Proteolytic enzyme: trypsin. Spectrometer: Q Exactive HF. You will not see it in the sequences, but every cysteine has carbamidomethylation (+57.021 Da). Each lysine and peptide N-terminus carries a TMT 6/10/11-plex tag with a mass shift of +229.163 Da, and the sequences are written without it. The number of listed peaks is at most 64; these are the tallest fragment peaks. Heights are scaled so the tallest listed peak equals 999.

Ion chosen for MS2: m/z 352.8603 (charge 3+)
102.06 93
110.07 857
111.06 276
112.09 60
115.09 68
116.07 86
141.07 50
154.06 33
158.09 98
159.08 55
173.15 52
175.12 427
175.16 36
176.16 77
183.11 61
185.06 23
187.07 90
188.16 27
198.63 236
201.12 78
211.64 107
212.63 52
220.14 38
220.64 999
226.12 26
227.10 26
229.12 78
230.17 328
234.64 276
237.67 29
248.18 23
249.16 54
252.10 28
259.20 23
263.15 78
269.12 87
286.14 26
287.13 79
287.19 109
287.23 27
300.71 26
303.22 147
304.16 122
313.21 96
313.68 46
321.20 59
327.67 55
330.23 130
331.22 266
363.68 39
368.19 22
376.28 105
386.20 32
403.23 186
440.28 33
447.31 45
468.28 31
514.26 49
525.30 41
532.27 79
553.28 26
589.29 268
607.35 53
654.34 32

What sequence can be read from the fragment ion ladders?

The neutral mass is 1055.559 Da for the 3+ precursor at m/z 352.8603.

Series: y; read from: C-terminus; start: water plus a proton (19.018):
y1 175.12: +156.10 = R
y2 304.16: +129.04 = E
y3 403.23: +99.07 = V
y4 532.27: +129.04 = E
y5 589.29: +57.02 = G
Step from the last y ion to MH+: 467.28 = maybe H + T, after taking off the terminal +229.16; order not shown

The b-ion series, read from the N-terminus, with a start of 1.007 (one proton):
b1 331.22: +330.21 = T with the terminal +229.16
b2 468.28: +137.06 = H
b3 525.30: +57.02 = G
b4 654.34: +129.04 = E
From the final b ion to the whole peptide (MH+ minus water): 384.22 = a gap, not read here

The spectrum is assigned to THGEVER, calculated mass 1055.556 Da.

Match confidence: almost certain
Annotation: 175.12 [y1]; 304.16 [y2]; 403.23 [y3]; 532.27 [y4]; 589.29 [y5]; 363.68 [y6++]; 331.22 [b1]; 468.28 [b2]; 234.64 [b2++]; 525.30 [b3]; 263.15 [b3++]; 654.34 [b4]; 327.67 [b4++]; 158.09 [y1-NH3]; 287.13 [y2-NH3]; 386.20 [y3-NH3]; 514.26 [y4-H2O]; 303.22 [a1]; 440.28 [a2]; 159.08 [internal-GE-CO]; 187.07 [internal-GE]; 201.12 [internal-EV-CO]; 229.12 [internal-EV]; 286.14 [internal-GEV]; 102.06 [E immonium]; 110.07 [H immonium]; 112.09 [R-NH3 immonium]; 230.17 [whole tag]